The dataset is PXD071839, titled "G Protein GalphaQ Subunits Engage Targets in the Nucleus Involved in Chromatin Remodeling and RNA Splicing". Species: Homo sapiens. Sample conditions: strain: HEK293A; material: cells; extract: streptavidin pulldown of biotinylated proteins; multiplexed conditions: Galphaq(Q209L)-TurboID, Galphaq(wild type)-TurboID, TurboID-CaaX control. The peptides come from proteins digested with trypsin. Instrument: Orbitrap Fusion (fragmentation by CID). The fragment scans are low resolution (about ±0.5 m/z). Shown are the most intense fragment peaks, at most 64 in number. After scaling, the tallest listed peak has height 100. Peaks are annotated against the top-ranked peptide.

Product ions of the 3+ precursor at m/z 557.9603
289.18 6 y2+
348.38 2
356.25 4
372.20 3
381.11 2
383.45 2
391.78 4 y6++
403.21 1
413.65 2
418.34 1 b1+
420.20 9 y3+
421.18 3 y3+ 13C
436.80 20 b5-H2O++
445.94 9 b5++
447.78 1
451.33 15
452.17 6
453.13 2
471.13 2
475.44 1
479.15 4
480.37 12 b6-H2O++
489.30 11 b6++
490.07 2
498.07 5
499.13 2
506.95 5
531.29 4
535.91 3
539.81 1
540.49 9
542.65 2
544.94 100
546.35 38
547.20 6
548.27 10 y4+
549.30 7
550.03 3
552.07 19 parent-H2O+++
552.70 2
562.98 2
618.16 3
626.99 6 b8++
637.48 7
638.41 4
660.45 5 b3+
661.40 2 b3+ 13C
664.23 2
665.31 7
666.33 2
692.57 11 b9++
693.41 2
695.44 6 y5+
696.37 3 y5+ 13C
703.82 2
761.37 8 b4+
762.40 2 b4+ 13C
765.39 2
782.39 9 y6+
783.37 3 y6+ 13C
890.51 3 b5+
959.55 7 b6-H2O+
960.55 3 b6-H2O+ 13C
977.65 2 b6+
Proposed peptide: [TMTpro]-LLETESFQMNR [secure]
Mods: a TMTpro tag on the N-terminus | Formula: C66[13C]7H119N17[15N]2O23S | Calculated monoisotopic mass: 1670.8622 Da | Matched intensity: 39% | Bonds covered: 8 of 10 | Protein: Acetyl-CoA carboxylase 1 (ACACA, Q13085) | Organism: Homo sapiens | Measured neutral mass: 1670.859 Da | Order not fixed by the main ion series: L2-E3, N10-R11